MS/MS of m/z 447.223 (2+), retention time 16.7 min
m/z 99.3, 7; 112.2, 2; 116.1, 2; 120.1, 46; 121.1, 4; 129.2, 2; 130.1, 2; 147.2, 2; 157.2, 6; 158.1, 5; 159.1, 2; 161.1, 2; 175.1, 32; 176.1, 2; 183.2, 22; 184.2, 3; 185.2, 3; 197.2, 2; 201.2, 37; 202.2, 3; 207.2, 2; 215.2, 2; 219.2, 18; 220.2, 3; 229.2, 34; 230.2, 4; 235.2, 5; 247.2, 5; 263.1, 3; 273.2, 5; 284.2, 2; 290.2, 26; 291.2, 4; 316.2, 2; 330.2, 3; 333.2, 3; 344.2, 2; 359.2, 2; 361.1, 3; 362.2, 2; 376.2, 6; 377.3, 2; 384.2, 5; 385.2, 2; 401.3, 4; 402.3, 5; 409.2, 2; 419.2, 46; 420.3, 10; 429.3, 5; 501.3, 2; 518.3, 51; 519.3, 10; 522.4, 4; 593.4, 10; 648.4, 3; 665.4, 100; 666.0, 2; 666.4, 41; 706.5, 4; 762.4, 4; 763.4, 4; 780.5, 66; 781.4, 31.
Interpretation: LDFVEDR
Confidence in the match: confident, 99%
Molecular formula: C39H60N10O14; Theoretical neutral mass: 892.4290 Da; Share of listed intensity explained: 73%; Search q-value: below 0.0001; Protein match: Multifunctional fusion protein (rpo1C, A9A460); Residues whose order the peaks leave open: none
Fragment ions:
| m/z | ion |
|---|---|
| 665.4 | y_5 |
| 780.5 | y_6 |
| 518.3 | y_4 |
| 419.2 | y_3 |
| 120.1 | immonium F |
| 201.2 | a_2 |
| 229.2 | b_2 |
| 175.1 | y_1 |
| 781.4 | y_6 iso1 |
| 290.2 | y_2 |
| 519.3 | y_4 iso1 |
| 420.3 | y_3 iso1 |
| 157.2 | y_1-H2O |
| 376.2 | b_3 |
| 402.3 | y_3-NH3 |
| 273.2 | y_2-NH3 |
| 401.3 | y_3-H2O |
| 763.4 | y_6-NH3 |
| 762.4 | y_6-H2O |
| 333.2 | y_5(2+) |
| 648.4 | y_5-NH3 |
| 501.3 | y_4-NH3 |
| 377.3 | b_3 iso1 |

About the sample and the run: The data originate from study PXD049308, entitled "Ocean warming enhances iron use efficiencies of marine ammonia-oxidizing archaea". Sample organism: Nitrosopumilus maritimus SCM1. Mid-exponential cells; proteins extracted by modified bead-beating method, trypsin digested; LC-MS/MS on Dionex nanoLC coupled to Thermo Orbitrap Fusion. Experimental condition: strain: SCM1; material: whole cells; medium: trace metal clean medium with 1 mM ammonia. Enzyme used for proteolysis: trypsin. Instrument used: Orbitrap Fusion. Fragment m/z values are accurate only to about 0.5.